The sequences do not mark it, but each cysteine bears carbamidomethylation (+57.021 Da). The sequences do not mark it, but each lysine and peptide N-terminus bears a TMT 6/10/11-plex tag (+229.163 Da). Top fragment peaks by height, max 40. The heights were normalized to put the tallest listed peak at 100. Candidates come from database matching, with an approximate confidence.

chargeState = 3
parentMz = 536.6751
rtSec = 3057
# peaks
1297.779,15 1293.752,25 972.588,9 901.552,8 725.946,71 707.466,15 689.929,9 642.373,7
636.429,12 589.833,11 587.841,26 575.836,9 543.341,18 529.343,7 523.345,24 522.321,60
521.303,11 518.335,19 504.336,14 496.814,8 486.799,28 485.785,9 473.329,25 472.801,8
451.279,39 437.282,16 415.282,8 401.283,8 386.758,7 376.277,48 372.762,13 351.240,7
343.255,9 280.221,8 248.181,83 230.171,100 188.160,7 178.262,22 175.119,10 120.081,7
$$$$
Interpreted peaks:
- 376.277: y1 +K
- 523.345: y2 +F
- 636.429: y3 +L
- 707.466: y4 +A
- 351.240: b2 2+ +KN
- 386.758: b3 2+ +A
- 901.552: b4 +E
- 451.279: b4 2+
- 972.588: b5 +A
- 486.799: b5 2+
- 543.341: b6 2+ +L
- 120.081: F immonium
- 230.171: intact tag
Sequences that fit:
1) KNAEALFK | 0.99
Molecular formula: C66[13C]12H129N14[15N]3O18 | Matched intensity: 38% | Bond coverage: 6 of 7 | Source protein: Protein S100 (S100a8, A0A061IM07) | Position in protein: 49-56 | Taxon: Cricetulus griseus | Residues whose order the peaks leave open: K1-N2

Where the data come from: This one is from Cricetulus griseus. Conditions of this sample: tmt channels: CHO-K1-IgG cells, CHL-YN-IgG cells, lung tissue (triplicates); fraction: 24. Protease used: trypsin. How were the spectra acquired? On Orbitrap Fusion Lumos, using HCD.